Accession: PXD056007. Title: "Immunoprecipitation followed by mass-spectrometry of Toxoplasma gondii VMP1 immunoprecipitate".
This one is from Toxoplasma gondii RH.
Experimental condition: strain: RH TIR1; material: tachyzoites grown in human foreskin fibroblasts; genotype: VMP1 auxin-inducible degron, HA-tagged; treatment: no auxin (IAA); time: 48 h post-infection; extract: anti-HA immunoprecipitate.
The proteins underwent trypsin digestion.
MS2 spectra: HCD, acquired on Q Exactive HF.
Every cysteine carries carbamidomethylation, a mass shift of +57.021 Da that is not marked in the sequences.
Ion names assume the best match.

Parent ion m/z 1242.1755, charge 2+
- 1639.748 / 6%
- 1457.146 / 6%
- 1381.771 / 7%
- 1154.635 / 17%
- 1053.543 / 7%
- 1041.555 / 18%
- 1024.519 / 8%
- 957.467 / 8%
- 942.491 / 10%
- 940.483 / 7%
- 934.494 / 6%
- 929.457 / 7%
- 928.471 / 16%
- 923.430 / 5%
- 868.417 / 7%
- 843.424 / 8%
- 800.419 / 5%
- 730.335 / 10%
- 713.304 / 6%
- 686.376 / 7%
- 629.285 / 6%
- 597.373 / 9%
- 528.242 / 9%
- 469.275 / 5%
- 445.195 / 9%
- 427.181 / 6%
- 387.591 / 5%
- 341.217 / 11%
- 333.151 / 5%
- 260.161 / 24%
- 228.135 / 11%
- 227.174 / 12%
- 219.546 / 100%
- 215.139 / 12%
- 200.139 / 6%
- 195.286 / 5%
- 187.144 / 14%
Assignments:
260.16: y2
215.14: b2
445.20: b4
686.38: b6
800.42: b7
928.47: b8
1041.56: b9
1154.64: b10
1381.77: b12
942.49: b17^2+
427.18: b4-H2O
1024.52: b9-NH3
187.14: a2
341.22: internal ILN
469.28: internal NQIL
Best candidate: TIDDLKNQILNLTTDNANILLQ, 90%
PTMs: none; Calculated mass: 2482.3279 Da; Intensity explained: 40%; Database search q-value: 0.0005; From protein: Keratin, type I cytoskeletal 10 (KRT10, P13645); Position in protein: 202-223; Taxon: Homo sapiens; Specificity: one end was not made by the enzyme